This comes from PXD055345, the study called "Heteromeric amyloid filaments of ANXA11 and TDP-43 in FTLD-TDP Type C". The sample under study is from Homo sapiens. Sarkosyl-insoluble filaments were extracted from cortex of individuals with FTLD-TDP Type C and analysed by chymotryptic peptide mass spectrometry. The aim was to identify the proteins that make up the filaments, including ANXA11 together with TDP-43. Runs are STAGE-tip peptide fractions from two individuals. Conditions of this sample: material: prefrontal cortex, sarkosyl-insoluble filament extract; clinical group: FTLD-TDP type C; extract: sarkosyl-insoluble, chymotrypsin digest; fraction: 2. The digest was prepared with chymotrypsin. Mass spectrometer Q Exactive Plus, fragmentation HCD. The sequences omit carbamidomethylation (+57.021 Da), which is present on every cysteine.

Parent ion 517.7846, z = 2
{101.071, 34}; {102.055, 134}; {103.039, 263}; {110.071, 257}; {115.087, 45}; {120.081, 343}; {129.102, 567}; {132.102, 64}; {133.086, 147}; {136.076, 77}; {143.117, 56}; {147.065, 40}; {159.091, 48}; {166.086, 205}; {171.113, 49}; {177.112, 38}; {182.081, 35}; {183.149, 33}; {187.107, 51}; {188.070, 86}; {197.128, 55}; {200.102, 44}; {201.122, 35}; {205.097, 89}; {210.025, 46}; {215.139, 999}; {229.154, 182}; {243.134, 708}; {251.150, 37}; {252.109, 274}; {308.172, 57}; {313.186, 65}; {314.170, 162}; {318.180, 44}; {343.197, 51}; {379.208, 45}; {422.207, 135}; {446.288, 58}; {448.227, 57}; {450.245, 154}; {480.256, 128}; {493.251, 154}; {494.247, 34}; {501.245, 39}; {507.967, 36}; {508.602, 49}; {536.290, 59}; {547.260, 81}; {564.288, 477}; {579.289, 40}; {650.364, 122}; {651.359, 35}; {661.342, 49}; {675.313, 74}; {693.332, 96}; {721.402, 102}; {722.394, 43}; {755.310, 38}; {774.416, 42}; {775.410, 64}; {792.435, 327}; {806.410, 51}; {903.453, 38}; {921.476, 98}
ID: LEAAGIHNPL
Confidence: 99%
Modifications: none
Molecular formula: C46H75N13O14
Calculated monoisotopic mass: 1033.5556 Da
Error: -1.0 ppm
Matched intensity: 50%
Cleavages seen: 8 of 9
From protein: WASH complex subunit 5 (WASHC5, Q12768)
Protein's organism: Homo sapiens
Order not shown by the fragments: G5-I6
Peak identities:
102.055: imm(E)
110.071: imm(H)
132.102: y1
143.117: int. GI-CO
171.113: int. GI
200.102: int. AAG
215.139: a2
229.154: y2
243.134: b2
251.150: int. IH
252.109: int. HN
308.172: int. GIH
313.186: int. AAGI
314.170: b3
343.197: y3
379.208: int. AGIH
480.256: y4
650.364: y6
721.402: y7
775.410: y8-NH3
792.435: y8
806.410: b8
921.476: y9